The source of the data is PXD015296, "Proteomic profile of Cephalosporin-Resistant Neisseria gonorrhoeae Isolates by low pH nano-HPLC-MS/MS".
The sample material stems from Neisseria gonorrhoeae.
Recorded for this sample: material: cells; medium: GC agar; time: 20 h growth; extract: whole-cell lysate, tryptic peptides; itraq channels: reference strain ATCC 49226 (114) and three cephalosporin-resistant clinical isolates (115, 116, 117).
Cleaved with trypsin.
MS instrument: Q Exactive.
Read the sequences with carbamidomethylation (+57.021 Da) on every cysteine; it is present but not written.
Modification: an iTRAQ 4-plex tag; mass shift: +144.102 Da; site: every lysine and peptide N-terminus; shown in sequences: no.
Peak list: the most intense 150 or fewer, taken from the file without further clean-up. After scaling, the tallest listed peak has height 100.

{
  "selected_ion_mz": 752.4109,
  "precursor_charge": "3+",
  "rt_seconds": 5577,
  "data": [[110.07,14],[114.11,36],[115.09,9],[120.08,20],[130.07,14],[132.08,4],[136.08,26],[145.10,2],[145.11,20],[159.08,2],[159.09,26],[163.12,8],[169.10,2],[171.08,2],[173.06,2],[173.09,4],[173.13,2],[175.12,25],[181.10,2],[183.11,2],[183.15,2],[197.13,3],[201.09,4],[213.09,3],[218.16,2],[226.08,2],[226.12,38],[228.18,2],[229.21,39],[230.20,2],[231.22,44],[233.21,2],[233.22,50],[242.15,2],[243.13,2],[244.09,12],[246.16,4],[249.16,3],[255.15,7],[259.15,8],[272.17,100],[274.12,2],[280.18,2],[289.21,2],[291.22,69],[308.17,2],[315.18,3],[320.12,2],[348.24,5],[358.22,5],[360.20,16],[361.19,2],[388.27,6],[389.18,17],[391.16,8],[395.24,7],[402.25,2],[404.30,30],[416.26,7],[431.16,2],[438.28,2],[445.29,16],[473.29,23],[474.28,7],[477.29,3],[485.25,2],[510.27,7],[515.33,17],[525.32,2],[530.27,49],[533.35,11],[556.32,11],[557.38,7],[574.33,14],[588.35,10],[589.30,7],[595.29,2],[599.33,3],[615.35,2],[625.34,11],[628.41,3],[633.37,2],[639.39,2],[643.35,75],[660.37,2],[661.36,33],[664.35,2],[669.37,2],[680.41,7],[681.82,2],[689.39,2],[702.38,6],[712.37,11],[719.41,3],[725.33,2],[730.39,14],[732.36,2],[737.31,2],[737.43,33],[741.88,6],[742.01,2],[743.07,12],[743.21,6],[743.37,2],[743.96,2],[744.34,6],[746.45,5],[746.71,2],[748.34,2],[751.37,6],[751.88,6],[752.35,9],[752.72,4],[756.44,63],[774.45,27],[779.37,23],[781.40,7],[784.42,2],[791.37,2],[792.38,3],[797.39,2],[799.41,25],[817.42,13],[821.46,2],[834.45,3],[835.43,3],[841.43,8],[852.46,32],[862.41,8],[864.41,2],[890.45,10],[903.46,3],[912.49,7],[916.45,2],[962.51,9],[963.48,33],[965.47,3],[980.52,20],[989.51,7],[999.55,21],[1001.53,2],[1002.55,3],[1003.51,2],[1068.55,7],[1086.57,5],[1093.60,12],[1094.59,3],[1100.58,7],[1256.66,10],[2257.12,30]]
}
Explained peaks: y1 +K 291.22, y2 +I 404.30, y3 +E 533.35, y4 +F 680.41, y5 +G 737.43, y6 +D 852.46, y7 +Q 980.52, y8 +L 1093.60, y9 +Y 1256.66, b1 +T 246.16, b3 +GG 360.20, b4 +I 473.29, b5 +T 574.33, b6 +S 661.36, b7 +I 774.45, b9 +PQ 999.55, y3-H2O 515.33, y5-H2O 719.41, y6-H2O 834.45, y6-NH3 835.43, y7-H2O 962.51, y7-NH3 963.48, b5-H2O 556.32, b6-H2O 643.35, b7-H2O 756.44, a1 218.16, a4 445.29, a6 633.37, a7 746.45, internal DG 173.06, internal PQ 226.12, internal LQ 242.15, internal EI 243.13, internal QD 244.09, internal DGF 320.12, internal PQY 389.18, Imm-F 120.08, Imm-Y 136.08, intact tag 145.11, reporter 114.11
Likeliest peptide: TGGITSIPQYLQDGFEIK, probability 99%
Theoretical neutral mass: 2254.2089 Da
Precursor error: +0.9 ppm
Bond coverage: 15 of 17
Observed mass: 2254.211 Da
Order not shown by the fragments: P8-Q9
Probable co-eluting peptide: NVGDLSSLSSWTAEQFDPR (3+), giving y1 175.12, y2 272.17, b2 358.22, b4 530.27, b6 730.39, y6 791.37, b7 817.42